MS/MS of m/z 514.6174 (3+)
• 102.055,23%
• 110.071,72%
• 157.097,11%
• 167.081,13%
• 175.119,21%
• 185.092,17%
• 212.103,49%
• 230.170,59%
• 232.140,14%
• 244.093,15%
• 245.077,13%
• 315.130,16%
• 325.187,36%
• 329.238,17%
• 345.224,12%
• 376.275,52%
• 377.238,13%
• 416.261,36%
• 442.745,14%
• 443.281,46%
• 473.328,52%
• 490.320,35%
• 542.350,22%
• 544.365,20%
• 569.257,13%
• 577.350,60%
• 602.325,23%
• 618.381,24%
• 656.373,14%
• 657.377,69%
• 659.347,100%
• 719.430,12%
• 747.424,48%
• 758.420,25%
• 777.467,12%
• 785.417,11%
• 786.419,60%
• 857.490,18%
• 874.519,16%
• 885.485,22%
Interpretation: EDPNLVPSISNK[TMT6plex], firm, 99%
PTMs: a TMT 6/10/11-plex tag on K12
Molecular formula: C64[13C]4H113N16[15N]O23
Cleavages seen: 7 of 11
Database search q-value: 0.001
Species: Homo sapiens
Neutral mass: 1540.830 Da
Ion assignments: 102.055: a1 | 230.170: intact tag | 245.077: b2 | 325.187: PNL internal | 376.275: y1 | 490.320: y2 | 569.257: b5 | 577.350: y3 | 777.467: y5 | 857.490: y6-NH3 | 874.519: y6

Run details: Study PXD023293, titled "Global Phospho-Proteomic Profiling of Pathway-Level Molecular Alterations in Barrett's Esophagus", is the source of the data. Material from Homo sapiens was analysed. Recorded for this sample: material: esophageal biopsy; multiplexed: Barrett's esophagus, paired adjacent normal and non-Barrett's control biopsies. Enzyme: trypsin. The instrument used was Q Exactive HF-X. Processing: isotope clusters collapsed and converted to charge 1; other peaks left as measured.